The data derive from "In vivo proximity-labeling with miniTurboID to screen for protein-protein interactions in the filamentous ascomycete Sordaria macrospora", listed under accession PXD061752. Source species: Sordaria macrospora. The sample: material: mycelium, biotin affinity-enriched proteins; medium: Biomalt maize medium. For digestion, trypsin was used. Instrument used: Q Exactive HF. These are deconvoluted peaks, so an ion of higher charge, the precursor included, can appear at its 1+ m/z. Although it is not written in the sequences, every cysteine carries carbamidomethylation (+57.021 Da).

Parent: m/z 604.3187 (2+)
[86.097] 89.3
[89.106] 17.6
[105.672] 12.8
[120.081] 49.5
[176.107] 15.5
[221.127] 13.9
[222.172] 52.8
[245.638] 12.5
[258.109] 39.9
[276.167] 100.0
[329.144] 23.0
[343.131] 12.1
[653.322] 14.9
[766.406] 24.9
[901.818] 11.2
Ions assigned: 276.167 = y2, 86.097 = imm L/I, 258.109 = b3, 766.406 = y6, 329.144 = b4, 653.322 = y5
Proposed sequence: ADAAIIVYDTR
Confidence in the match: very strong
Runners-up: none found
PTMs: none | Molecular formula: C53H86N14O18 | Monoisotopic mass: 1206.6245 Da | Precursor error: -1.3 ppm | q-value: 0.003 | From protein: PRO11 (pro11, A0A8S8ZGG8) | Organism: Sordaria macrospora | Specificity: one end was not made by the enzyme